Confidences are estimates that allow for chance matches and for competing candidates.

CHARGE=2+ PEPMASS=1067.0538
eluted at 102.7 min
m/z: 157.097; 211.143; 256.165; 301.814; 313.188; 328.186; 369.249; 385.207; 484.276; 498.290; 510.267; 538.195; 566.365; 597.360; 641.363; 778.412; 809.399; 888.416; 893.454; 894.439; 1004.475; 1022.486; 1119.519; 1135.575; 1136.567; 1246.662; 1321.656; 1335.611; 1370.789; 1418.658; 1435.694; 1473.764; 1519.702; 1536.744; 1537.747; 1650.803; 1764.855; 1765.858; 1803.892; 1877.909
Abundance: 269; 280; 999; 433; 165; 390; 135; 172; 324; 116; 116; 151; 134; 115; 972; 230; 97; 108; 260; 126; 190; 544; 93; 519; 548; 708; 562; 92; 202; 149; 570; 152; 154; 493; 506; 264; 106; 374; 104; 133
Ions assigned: 157.097 = b2 | 256.165 = b3 | 313.188 = y3-18 | 328.186 = int(VLD) | 369.249 = b4 | 484.276 = b5 | 510.267 = int(PGGVQA) | 597.360 = b6 | 641.363 = y7 | 778.412 = y8 | 893.454 = y9 | 1004.475 = y10-18 | 1022.486 = y10 | 1135.575 = y11 | 1321.656 = y12 | 1418.658 = y13-17 | 1435.694 = y13 | 1519.702 = y14-17 | 1536.744 = y14 | 1537.747 = y14 iso1 | 1764.855 = y16
Peptide call: GVVLDLTNWLEDHPGGVQAL
Match confidence: high, 99%
Backbone bonds with an ion: 12 of 19
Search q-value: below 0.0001
From protein: fumarate reductase (NADH) (SMACR_05782, A0A8S8ZKZ3)
Location: 554-573
Measured neutral mass: 2132.093 Da
Peptide ends: one end was not made by the enzyme

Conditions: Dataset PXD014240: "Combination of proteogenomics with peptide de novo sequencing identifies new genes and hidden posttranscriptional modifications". The biological material was derived from Sordaria macrospora. Conditions of this sample: strain: R19027 (wild type); genotype: wild type; genome: PRJNA391581; material: mycelium; time: 7 days; medium: BMM liquid medium; method: trypsin digestion, pH 8. The peptides come from proteins digested with trypsin.